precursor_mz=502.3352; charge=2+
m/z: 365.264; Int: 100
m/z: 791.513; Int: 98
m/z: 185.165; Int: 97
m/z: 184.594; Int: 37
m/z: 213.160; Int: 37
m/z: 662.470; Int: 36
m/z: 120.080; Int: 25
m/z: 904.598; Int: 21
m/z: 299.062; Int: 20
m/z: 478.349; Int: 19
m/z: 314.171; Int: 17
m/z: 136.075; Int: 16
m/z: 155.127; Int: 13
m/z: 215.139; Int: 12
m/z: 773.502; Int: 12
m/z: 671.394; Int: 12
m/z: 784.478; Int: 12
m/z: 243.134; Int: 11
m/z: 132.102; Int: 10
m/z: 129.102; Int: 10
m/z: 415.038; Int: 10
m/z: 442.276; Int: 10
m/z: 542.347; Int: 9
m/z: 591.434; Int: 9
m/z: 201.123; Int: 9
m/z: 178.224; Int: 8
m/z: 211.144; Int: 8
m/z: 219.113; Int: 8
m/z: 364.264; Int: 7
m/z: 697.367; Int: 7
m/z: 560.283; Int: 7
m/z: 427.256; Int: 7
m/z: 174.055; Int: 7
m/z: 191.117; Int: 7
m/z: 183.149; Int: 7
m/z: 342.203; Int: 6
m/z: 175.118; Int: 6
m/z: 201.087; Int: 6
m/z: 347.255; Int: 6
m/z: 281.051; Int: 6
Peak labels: 155.127 [y1]; 183.149 [int LP-28]; 185.165 [a2]; 201.087 [int EA]; 211.144 [int LP]; 213.160 [b2]; 215.139 [int LE-28]; 243.134 [int LE]; 314.171 [int LEA]; 342.203 [b3]; 347.255 [y3-18]; 365.264 [y3]; 427.256 [int LEAL]; 478.349 [y4]; 591.434 [y5]; 662.470 [y6]; 773.502 [y7-18]; 791.513 [y7]; 904.598 [y8]
Possible peptides:
  VLEALLPLK(+8) - 99%
Chemical formula: C42[13C]6H86N8[15N]2O12
Calculated monoisotopic mass: 1002.6569 Da
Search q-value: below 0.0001
Protein match: Fatty acid synthase (FASN, P49327)
Taxon: Homo sapiens
Observed mass: 1002.656 Da

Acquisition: Sample: Homo sapiens. The sample: strain: PC-3; material: cells; extract: streptavidin pull-down of APEX-biotinylated proteins; silac mix: light empty-vector APEX control and heavy APEX-G3BP1. Digestion was done with trypsin. MS instrument: Orbitrap Fusion Lumos | fragmentation: HCD.